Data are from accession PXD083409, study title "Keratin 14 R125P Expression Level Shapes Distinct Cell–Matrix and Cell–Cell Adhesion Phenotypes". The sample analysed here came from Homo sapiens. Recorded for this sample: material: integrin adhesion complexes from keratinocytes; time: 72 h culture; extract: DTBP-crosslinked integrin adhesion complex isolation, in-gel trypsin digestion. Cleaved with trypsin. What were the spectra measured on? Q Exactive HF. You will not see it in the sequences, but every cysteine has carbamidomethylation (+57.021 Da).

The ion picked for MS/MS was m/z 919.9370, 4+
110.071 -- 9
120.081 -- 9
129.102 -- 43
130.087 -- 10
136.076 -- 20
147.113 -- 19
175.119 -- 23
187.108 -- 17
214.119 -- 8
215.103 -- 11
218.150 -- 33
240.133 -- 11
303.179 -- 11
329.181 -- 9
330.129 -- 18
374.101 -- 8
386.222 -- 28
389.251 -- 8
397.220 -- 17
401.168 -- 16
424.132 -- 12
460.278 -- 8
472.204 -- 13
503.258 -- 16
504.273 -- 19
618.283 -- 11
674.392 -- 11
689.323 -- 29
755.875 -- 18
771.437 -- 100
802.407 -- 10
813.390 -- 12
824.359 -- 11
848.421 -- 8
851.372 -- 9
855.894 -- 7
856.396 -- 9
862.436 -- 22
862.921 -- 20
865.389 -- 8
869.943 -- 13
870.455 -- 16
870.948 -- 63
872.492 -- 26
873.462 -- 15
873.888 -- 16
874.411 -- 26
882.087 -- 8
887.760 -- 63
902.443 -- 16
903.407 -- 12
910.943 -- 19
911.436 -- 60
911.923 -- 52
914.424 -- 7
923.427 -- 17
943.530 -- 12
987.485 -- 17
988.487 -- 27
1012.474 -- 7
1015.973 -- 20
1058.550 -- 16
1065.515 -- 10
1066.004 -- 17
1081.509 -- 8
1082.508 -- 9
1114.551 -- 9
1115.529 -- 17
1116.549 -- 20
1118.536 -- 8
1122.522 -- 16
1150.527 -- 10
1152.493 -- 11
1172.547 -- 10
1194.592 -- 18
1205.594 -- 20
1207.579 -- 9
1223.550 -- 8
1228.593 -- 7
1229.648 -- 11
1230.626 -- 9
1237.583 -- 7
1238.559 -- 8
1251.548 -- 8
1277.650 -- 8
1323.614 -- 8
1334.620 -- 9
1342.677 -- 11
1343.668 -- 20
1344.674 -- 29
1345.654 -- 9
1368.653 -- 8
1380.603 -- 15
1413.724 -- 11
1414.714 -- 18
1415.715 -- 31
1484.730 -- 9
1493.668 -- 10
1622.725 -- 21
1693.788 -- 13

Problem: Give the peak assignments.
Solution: 175.119 y1 +R, 389.251 y3 +LT, 504.273 y4 +D, 674.392 y6 +GI, 771.437 y7 +P, 386.222 y7(2+), 872.492 y8 +T, 943.530 y9 +A, 1058.550 y10 +D, 1205.594 y11 +M(ox), 1334.620 y12 +E, 824.359 b13(2+), 873.888 b14(2+) +V, 923.427 b15(2+) +V, 1015.973 b17(2+) +GQ, 1065.515 b18(2+) +V, 1122.522 b19(2+) +N, 329.181 y6-NH3(2+), 865.389 b14-NH3(2+), 914.424 b15-H2O(2+), 1493.668 b26-NH3(2+), 110.071 imm(H), 120.081 imm(F)

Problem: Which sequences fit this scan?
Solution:
1) KNHEEEM(ox)KEFSNQVVGQVNVEM(ox)DATPGIDLTR	0.99